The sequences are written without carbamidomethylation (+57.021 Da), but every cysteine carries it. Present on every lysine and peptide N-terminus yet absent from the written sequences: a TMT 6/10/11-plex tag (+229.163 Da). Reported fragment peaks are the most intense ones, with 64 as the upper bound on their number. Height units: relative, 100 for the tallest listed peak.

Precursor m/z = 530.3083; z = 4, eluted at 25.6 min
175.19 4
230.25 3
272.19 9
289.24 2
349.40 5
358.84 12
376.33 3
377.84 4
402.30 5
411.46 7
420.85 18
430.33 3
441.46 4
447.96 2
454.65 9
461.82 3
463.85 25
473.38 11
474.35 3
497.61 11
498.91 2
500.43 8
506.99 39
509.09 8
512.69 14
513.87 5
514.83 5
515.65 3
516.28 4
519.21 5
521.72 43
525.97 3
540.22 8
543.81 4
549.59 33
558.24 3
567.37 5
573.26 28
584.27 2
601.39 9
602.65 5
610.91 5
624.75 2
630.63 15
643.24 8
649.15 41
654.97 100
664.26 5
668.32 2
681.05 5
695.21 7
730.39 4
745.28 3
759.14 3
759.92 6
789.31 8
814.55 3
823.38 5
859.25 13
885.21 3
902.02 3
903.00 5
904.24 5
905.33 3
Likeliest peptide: KKEGEEEQAINR
Reliability: very high, 99%
PTMs: only the fixed ones
Chemical formula: C82[13C]12H159N22[15N]3O29
Monoisotopic mass: 2117.2049 Da
Matched intensity: 39%
Backbone bonds with an ion: 7 of 11
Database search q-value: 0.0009
Species: Homo sapiens
Observed mass: 2117.204 Da
Order not shown by the fragments: K1-E5
Fragment assignments:
y_1	175.19
y_2-NH3	272.19
y_2	289.24
y_3	402.30
y_7(2+)	430.33
b_6(3+) or b_2-H2O(2+)	463.85
y_4	473.38
y_4 iso1	474.35
b_7(3+)	506.99
b_8(3+)	549.59
b_9(3+)	573.26
y_5	601.39
b_5(2+)	630.63
b_11(3+)	649.15
y_6	730.39
b_9(2+)	859.25

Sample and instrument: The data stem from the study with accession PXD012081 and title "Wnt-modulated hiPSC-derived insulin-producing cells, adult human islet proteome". Source species: Homo sapiens. The sample: run type: fraction series; material: hiPSC-derived pancreatic endocrine cells and adult pancreatic islets (mixed in TMT pool); extract: basic pH reversed-phase peptide fraction. Proteins were cut into peptides with trypsin. Fragmentation was carried out by CID, with Orbitrap Fusion as the instrument. Low-resolution MS/MS; allow 0.5 m/z on fragment masses.